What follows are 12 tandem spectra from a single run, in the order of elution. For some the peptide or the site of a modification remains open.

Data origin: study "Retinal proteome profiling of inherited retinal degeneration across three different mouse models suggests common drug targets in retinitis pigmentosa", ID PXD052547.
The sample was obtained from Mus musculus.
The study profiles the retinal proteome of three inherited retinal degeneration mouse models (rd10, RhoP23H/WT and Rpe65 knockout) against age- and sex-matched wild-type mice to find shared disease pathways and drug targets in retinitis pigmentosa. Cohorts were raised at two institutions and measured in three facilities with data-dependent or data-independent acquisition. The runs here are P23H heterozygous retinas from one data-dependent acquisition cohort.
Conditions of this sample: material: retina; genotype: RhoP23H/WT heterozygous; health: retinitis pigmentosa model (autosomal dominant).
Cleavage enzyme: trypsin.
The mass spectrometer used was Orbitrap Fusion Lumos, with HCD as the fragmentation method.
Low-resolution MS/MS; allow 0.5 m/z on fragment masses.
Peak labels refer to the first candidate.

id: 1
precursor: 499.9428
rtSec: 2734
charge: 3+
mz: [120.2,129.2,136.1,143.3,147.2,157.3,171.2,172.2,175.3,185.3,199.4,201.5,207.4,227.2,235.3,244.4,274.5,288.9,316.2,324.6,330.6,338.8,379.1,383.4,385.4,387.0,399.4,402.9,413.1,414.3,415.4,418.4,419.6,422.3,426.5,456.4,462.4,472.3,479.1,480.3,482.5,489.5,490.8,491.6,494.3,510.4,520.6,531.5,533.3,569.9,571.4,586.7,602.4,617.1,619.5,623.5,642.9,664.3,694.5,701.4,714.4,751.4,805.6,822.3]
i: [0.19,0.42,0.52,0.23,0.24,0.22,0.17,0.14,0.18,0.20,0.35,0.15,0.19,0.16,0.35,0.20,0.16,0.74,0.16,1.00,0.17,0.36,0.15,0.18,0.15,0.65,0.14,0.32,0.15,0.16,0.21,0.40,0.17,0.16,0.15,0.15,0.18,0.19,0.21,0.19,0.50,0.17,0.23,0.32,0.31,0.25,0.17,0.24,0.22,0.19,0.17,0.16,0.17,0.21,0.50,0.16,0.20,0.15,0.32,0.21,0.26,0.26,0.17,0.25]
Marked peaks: 147.2 y1 +K | 623.5 y5 | 694.5 y6 +A | 822.3 y7 +Q | 617.1 y11^2+ | 338.8 b6^2+ | 402.9 b7^2+ +Q | 129.2 y1-H2O | 462.4 b4-H2O | 494.3 p-H2O^3+ | 120.2 imm. F
Peptide: KHVN(deam)PVQALSEFK (75%); alternatively KHVNPVQALSEFK with an M+1 precursor (15%)
Precursor neutral mass: 1496.807 Da

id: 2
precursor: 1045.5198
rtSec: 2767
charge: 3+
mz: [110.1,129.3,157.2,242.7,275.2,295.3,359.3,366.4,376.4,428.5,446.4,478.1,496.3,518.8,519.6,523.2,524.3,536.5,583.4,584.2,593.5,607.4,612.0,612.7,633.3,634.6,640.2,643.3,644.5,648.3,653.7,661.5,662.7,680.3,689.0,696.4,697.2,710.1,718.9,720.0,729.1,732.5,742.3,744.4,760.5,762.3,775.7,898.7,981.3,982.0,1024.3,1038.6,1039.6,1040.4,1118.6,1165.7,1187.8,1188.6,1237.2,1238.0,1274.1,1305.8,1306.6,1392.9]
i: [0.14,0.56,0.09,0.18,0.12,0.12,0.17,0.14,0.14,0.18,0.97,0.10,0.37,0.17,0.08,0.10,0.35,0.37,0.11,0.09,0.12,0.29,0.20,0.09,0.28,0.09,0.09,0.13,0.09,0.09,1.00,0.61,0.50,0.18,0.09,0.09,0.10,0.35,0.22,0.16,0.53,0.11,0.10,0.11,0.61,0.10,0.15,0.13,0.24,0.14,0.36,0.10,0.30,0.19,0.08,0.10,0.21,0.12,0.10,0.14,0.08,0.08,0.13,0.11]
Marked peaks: 275.2 y2 +QK | 376.4 y3 +T | 536.5 y4 +C(cam) | 607.4 y5 +A | 744.4 y6 +H | 898.7 y8 +PG | 729.1 y13^2+ | 1187.8 y21^2+ | 1237.2 y22^2+ +V | 524.3 b5 | 661.5 b6 +H | 760.5 b7 +V | 1165.7 b10 +YLE | 583.4 b10^2+ | 612.0 b11^2+ +G | 775.7 b14^2+ +TLL | 1118.6 b20^2+ | 129.3 y1-H2O | 157.2 a2 | 359.3 y3-NH3 or a4 | 1305.8 y23^2+ or b12-H2O | 1039.6 p-H2O^3+ | 110.1 imm. H
Peptide: ALSDHHVYLEGTLLKPNM(ox)VTPGHAC(cam)TQK with an M+1 precursor (40%); alternatively ALSDHHVYLEGTLLKPN(deam)M(ox)VTPGHAC(cam)TQK (40%); alternatively other (20%)
Precursor neutral mass: 3133.538 Da (M+1 peak)

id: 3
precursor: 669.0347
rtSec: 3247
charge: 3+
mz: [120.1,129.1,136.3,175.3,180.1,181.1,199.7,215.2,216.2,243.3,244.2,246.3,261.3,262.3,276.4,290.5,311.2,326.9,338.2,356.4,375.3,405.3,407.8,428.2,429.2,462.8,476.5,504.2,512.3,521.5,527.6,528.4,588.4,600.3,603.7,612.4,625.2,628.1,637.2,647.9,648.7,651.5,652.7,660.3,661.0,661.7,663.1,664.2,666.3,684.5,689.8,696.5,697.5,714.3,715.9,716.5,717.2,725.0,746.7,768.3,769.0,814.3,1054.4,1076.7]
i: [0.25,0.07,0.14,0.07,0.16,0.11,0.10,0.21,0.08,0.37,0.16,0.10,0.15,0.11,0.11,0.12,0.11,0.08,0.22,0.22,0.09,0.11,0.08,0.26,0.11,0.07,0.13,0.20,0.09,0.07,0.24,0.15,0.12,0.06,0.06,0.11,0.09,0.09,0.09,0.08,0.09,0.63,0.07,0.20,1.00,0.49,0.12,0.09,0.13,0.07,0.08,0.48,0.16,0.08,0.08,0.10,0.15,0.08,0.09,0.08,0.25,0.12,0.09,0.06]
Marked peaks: 175.3 y1 +R | 276.4 y2 +T | 375.3 y3 +V | 512.3 y4 +H | 696.5 y6 +PS | 612.4 y12^2+ | 661.0 y13^2+ +P | 725.0 y14^2+ +Q | 588.4 y17^3+ +LLS | 243.3 b2 +EL | 356.4 b3 +L | 684.5 b6 +LSQ | 215.2 a2 | 663.1 p-H2O^3+ | 697.5 y6 isotope
Peptide: ELLLSQPGTAANIPSHVTR with an M+1 precursor (85%); alternatively other (15%)
Explained intensity: 33%
Precursor neutral mass: 2004.082 Da (M+1 peak)

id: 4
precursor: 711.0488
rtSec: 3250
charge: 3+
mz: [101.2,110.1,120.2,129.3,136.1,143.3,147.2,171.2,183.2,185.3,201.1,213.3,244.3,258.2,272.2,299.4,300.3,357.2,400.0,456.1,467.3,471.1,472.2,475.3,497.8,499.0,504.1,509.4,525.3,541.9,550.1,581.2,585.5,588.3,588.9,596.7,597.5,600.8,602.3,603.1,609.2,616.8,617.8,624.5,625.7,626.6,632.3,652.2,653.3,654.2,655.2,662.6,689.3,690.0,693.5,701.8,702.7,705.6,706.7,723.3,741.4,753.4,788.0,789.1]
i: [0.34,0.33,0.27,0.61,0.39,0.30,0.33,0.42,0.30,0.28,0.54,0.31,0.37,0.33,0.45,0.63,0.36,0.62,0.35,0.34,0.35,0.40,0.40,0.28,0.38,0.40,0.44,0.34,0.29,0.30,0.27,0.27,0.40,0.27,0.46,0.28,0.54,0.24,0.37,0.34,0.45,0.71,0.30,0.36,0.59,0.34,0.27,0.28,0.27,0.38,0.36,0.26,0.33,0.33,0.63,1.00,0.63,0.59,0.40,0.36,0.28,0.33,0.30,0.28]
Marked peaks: 147.2 y1 +K | 244.3 y2 +P | 550.1 y13^3+ | 201.1 b2 +SL | 258.2 b3 +G | 693.5 b12^2+ | 183.2 b2-H2O | 120.2 imm. F
Peptide: SLGQPIKTRFQESEERPK with an M+1 precursor (30%); alternatively other (70%)
Precursor neutral mass: 2130.125 Da (M+1 peak)

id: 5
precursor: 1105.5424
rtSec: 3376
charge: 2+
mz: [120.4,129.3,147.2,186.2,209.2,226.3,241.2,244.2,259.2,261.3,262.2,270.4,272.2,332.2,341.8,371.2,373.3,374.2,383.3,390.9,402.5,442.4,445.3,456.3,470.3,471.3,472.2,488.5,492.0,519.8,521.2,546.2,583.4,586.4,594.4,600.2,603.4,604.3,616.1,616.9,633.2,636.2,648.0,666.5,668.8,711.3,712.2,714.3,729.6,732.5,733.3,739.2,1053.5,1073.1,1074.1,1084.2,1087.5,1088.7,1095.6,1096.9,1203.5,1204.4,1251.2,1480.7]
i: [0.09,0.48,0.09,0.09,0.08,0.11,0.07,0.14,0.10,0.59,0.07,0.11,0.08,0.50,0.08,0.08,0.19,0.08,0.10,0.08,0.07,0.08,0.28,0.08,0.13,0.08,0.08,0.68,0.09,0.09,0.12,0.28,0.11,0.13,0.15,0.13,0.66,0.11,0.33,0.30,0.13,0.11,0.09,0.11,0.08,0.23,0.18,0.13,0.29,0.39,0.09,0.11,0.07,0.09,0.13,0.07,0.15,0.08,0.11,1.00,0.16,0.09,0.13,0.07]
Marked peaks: 147.2 y1 +K | 261.3 y2 +N | 332.2 y3 +A | 445.3 y4 +L | 546.2 y5 +T | 603.4 y6 +G | 732.5 y7 +E | 1480.7 y13 | 373.3 b3 +KED | 488.5 b4 +D | 616.1 b5 +K | 729.6 b6 +L | 129.3 y1-H2O | 244.2 y2-NH3 | 586.4 y6-NH3 | 241.2 b2-NH3 | 470.3 b4-H2O | 711.3 b6-H2O | 604.3 y6 isotope | 733.3 y7 isotope
Peptide: KEDDKLTEEEFIEGTLANK with an M+1 precursor (80%); alternatively other (20%)
Precursor neutral mass: 2209.070 Da (M+1 peak)

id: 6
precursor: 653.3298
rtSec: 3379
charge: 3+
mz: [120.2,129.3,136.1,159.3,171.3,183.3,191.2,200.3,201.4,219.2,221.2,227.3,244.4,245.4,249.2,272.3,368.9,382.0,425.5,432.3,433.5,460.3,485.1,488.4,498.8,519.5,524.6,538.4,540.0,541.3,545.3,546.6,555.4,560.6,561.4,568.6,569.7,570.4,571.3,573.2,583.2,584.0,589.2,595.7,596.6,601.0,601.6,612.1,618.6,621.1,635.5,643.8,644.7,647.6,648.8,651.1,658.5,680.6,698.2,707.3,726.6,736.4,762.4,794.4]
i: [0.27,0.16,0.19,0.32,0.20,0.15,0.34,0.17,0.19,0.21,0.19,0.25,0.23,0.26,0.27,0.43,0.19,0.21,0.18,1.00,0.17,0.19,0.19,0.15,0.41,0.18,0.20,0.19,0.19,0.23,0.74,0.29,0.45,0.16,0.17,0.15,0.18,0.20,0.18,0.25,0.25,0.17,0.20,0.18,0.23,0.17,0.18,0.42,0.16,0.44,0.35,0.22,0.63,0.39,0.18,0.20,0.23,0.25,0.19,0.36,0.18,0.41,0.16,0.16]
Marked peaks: no assignments
Peptide: unidentified
Precursor neutral mass: 1956.968 Da

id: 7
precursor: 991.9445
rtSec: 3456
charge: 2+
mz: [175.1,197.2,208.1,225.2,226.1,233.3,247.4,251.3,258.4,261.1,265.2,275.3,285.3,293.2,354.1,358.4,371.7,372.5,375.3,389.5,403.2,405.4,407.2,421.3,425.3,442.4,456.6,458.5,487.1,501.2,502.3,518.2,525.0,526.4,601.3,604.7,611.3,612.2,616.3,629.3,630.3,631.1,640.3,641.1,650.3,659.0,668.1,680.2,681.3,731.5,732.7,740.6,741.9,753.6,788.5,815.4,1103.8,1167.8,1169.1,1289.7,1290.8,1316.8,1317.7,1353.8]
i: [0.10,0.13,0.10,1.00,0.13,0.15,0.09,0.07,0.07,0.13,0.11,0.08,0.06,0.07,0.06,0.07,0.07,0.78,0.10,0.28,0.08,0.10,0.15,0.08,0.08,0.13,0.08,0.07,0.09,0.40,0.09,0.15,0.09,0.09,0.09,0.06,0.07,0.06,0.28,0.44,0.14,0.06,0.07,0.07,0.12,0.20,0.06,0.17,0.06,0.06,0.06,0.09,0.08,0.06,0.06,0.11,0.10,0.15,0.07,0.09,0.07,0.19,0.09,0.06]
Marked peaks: 175.1 y1 +R | 421.3 y3 +VM(ox) | 680.2 y5 +C(cam)V | 1167.8 y10 | 1353.8 y11 +W | 225.2 b2 +SH | 372.5 b3 +F | 501.2 b4 +E | 629.3 b5 +Q | 815.4 b6 +W | 403.2 y3-H2O | 354.1 b3-H2O | 611.3 b5-H2O | 197.2 a2 | 601.3 a5 | 630.3 b5 isotope | 681.3 y5 isotope
Peptide: SHFEQWGTLTDC(cam)VVM(ox)R with an M+1 precursor (85%); alternatively other (15%)
Explained intensity: 46%
Precursor neutral mass: 1981.874 Da (M+1 peak)

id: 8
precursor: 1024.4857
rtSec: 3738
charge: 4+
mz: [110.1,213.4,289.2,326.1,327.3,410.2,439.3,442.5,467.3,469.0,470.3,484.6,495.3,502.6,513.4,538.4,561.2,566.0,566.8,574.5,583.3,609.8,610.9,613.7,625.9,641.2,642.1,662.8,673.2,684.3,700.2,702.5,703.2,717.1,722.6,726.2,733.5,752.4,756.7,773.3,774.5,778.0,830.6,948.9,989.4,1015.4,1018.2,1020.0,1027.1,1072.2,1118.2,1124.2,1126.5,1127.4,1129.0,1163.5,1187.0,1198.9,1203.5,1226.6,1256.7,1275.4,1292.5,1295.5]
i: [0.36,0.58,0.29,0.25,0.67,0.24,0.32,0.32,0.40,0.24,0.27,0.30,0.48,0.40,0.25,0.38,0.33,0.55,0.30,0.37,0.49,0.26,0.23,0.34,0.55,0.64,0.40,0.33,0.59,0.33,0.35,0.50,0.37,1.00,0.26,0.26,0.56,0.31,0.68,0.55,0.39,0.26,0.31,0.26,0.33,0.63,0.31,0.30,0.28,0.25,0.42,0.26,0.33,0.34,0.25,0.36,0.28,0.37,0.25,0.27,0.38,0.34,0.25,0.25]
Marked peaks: 641.2 y5 | 469.0 y8^2+ +ASH | 1198.9 y10 +FD | 756.7 y20^3+ | 213.4 b2 +LV | 484.6 b5 +LGT | 722.6 b7 +HT | 717.1 b13^2+ | 1292.5 b24^2+ | 110.1 imm. H
Peptide: LVLGTHTSDEQNHLVIASVQ(deam)LPNDDAQFDASHYDSEK (25%); alternatively LVLGTHTSDEQNHLVIASVQLPNDDAQFDASHYDSEK with an M+1 precursor (25%); alternatively LVLGTHTSDEQNHLVIASVQLPN(deam)DDAQFDASHYDSEK (20%); alternatively LVLGTHTSDEQNHLVIASVQLPNDDAQ(deam)FDASHYDSEK (10%); alternatively other (20%)
Precursor neutral mass: 4093.914 Da

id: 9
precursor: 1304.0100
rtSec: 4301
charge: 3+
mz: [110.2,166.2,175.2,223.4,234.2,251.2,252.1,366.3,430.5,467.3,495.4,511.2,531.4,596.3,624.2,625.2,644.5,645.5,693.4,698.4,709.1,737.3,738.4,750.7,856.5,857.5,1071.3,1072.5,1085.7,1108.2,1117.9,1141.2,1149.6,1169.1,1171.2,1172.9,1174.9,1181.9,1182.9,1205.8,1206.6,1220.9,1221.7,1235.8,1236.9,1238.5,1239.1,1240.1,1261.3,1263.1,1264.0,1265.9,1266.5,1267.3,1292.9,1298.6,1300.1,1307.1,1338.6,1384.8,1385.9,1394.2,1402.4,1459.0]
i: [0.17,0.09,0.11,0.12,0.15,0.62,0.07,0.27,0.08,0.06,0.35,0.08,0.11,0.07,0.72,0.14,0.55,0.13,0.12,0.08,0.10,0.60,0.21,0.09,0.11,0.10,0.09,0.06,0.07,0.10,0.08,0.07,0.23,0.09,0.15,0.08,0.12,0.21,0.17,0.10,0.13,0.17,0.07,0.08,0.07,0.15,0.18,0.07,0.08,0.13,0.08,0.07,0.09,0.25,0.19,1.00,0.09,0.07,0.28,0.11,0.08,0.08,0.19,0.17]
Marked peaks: 175.2 y1 +R | 430.5 y4 +AAL | 531.4 y5 +T | 644.5 y6 +L | 856.5 y8 +PD | 1384.8 y13 | 750.7 y14^2+ +D | 1239.1 y22^2+ | 1338.6 y24^2+ +AQ | 1402.4 y25^2+ +Q | 1459.0 y26^2+ +L | 1220.9 y32^3+ | 1266.5 y33^3+ +H | 251.2 b2 +LH | 366.3 b3 +D | 495.4 b4 +E | 624.2 b5 +E | 737.3 b6 +I | 1235.8 b10 | 1085.7 b18^2+ | 1149.6 b19^2+ +Q | 467.3 a4 | 596.3 a5 | 110.2 imm. H | 625.2 b5 isotope | 645.5 y6 isotope | 738.4 b6 isotope | 1236.9 b10 isotope | 1385.9 y13 isotope
Peptide: LHDEEIQELQAQIQEQ(deam)HVQIDVDVSKPDLTAALR (20%); alternatively LHDEEIQELQAQIQ(deam)EQHVQIDVDVSKPDLTAALR (15%); alternatively LHDEEIQELQAQIQEQHVQIDVDVSKPDLTAALR with an M+1 precursor (10%); alternatively LHDEEIQELQAQIQEQHVQ(deam)IDVDVSKPDLTAALR (10%); alternatively other (45%)
Precursor neutral mass: 3909.008 Da

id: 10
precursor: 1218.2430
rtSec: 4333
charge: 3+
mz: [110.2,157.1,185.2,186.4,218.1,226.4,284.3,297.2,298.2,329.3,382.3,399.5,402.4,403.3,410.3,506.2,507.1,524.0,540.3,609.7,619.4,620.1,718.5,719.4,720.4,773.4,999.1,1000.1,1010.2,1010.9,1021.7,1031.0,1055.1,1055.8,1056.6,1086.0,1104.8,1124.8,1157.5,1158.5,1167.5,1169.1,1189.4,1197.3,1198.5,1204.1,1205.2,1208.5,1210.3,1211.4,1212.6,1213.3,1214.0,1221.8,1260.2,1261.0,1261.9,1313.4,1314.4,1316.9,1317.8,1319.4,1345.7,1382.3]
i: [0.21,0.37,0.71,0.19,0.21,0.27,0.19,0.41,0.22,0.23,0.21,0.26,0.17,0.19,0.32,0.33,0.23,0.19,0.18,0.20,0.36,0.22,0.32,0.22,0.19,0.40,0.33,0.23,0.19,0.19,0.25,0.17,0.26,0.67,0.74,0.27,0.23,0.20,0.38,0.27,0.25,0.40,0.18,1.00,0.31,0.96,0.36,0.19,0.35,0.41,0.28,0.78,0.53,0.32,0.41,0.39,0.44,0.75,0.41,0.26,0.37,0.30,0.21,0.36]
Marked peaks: 218.1 y2 +AK | 506.2 y4 +C(cam)Q | 619.4 y5 +L | 718.5 y6 +V | 1021.7 y9 +GMD | 185.2 b2 +AI | 284.3 b3 +V | 399.5 b4 +D | 1055.1 b18^2+ | 1167.5 b20^2+ +PQ | 329.3 y3-NH3 | 157.1 a2 | 382.3 b7^2+ or b4-NH3 | 110.2 imm. H
Peptide: AIVDC(cam)GFEHPSEVQHEC(cam)IPQAILGMDVLC(cam)QAK with an M+1 precursor (50%); alternatively AIVDC(cam)GFEHPSEVQ(deam)HEC(cam)IPQAILGMDVLC(cam)QAK (15%); alternatively AIVDC(cam)GFEHPSEVQHEC(cam)IPQ(deam)AILGMDVLC(cam)QAK (15%); alternatively other (20%)
Precursor neutral mass: 3651.707 Da (M+1 peak)

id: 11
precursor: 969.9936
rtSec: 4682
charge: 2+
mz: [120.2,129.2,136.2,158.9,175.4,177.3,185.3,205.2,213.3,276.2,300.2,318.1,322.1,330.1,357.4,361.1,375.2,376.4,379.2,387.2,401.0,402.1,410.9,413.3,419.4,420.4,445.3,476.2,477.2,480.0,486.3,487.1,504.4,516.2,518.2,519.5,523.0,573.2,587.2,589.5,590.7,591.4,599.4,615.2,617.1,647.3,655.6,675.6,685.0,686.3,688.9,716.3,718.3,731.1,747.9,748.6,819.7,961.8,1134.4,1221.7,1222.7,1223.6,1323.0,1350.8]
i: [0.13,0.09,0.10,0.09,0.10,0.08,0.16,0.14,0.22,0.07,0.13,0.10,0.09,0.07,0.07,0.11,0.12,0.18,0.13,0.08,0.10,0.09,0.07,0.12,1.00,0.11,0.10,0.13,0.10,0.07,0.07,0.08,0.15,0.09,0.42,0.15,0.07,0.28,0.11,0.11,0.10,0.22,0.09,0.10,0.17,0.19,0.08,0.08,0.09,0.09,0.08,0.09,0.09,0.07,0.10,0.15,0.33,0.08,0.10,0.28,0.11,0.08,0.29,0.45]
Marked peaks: 175.4 y1 +R | 322.1 y2 +F | 419.4 y3 +P | 518.2 y4 +V | 647.3 y5 +E | 748.6 y6 +T | 819.7 y7 +A | 1134.4 y10 +SEV | 1221.7 y11 +S | 205.2 b2 +GF | 318.1 b3 +L | 375.2 b4 +G | 504.4 b5 +E | 718.3 b7 +LT | 300.2 b3-H2O | 357.4 b4-H2O | 486.3 b5-H2O | 599.4 b6-H2O | 177.3 a2 | 476.2 a5 | 589.5 a6 | 120.2 imm. F | 420.4 y3 isotope | 1222.7 y11 isotope
Peptide: GFLGELTSSEVATEVPFR (99%)
Explained intensity: 47%
Precursor neutral mass: 1937.973 Da
Specificity: one end was not made by the enzyme

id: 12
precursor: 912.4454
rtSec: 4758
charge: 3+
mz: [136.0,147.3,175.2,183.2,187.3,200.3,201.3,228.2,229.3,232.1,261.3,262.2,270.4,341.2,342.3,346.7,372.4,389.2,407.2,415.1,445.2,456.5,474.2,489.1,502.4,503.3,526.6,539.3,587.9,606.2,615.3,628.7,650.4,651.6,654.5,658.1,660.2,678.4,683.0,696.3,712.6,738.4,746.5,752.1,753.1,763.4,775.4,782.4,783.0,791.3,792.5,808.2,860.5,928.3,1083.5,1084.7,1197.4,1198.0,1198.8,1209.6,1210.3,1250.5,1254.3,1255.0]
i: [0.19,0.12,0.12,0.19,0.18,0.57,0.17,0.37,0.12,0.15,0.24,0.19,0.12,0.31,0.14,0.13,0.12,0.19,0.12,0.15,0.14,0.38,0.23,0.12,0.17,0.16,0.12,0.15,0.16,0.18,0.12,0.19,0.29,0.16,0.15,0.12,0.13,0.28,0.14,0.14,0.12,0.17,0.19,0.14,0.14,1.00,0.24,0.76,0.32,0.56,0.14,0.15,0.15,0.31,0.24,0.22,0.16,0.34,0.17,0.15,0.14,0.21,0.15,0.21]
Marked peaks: 147.3 y1 +K | 407.2 y3 +LM(ox) | 712.6 y12^2+ | 628.7 y16^3+ | 1083.5 y19^2+ +DAP | 1198.0 y21^2+ +DI | 1254.3 y22^2+ +L | 228.2 b2 +NL | 341.2 b3 +L | 456.5 b4 +D | 389.2 y3-H2O | 738.4 b7-NH3 | 200.3 a2
Peptide: NLLDIDAPVTVC(cam)GDIHGQFFDLM(ox)K with an M+1 precursor (60%); alternatively other (40%)
Precursor neutral mass: 2734.314 Da (M+1 peak)